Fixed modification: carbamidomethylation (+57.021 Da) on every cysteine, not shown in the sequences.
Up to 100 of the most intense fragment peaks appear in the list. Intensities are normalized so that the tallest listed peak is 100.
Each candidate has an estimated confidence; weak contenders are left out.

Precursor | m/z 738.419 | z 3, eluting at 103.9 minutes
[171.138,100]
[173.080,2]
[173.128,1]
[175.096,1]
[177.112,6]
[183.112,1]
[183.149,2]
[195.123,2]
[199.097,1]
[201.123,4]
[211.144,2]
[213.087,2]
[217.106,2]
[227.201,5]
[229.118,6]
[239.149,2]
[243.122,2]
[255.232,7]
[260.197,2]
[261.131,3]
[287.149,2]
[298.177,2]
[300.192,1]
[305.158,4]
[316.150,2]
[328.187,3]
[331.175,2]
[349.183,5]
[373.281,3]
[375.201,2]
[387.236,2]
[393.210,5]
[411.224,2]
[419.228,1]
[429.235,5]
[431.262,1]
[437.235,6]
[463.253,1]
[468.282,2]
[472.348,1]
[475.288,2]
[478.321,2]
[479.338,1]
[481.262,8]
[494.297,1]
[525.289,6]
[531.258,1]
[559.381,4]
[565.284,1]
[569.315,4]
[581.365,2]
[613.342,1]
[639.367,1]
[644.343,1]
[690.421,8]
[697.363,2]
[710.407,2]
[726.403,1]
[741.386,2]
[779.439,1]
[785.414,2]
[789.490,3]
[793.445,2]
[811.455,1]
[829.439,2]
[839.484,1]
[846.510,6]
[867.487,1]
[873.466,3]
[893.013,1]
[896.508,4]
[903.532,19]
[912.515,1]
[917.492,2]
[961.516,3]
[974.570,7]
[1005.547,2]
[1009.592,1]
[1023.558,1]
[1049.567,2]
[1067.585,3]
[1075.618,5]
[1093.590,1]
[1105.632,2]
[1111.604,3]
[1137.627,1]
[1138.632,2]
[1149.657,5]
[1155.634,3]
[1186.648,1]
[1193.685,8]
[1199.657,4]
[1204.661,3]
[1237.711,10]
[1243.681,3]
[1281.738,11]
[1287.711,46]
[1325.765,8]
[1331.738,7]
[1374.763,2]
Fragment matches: 260.197 (y2 +IK); 373.281 (y3 +L); 472.348 (y4 +V); 559.381 (y5 +S); 690.421 (y6 +M); 789.490 (y7 +V); 846.510 (y8 +G); 903.532 (y9 +G); 974.570 (y10 +A); 1075.618 (y11 +T); 1204.661 (y12 +E); 1374.763 (y14 +GI); 893.013 (y18(2+)); 229.118 (b2 +LD); 328.187 (b3 +V); 429.235 (b4 +T); 639.367 (b6 +PL); 726.403 (b7 +S); 839.484 (b8 +L); 896.508 (b9 +G); 1009.592 (b10 +I); 1138.632 (b11 +E); 1186.648 (y12-H2O); 411.224 (b4-H2O); 201.123 (a2); 300.192 (a3); 298.177 (VTP internal); 316.150 (DVT internal); 468.282 (PLSLG internal); 581.365 (PLSLGI internal)
Peptide call: LDVTPLSLGIETAGGVMSVLIK (99%)
PTMs: none
Elemental formula: C99H173N23O31S
Calculated monoisotopic mass: 2212.2389 Da
Matched intensity: 23%
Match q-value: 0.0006
Protein match: Heat shock 70 kDa protein cognate 4 (Hsc70-4, P11147)
Position in protein: 394-415
Order not shown by the fragments: L1-D2, P5-L6, I21-K22

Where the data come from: The specimen is from Drosophila melanogaster. The proteins were cleaved with trypsin. Fragment spectra were generated by HCD and measured on Orbitrap Eclipse.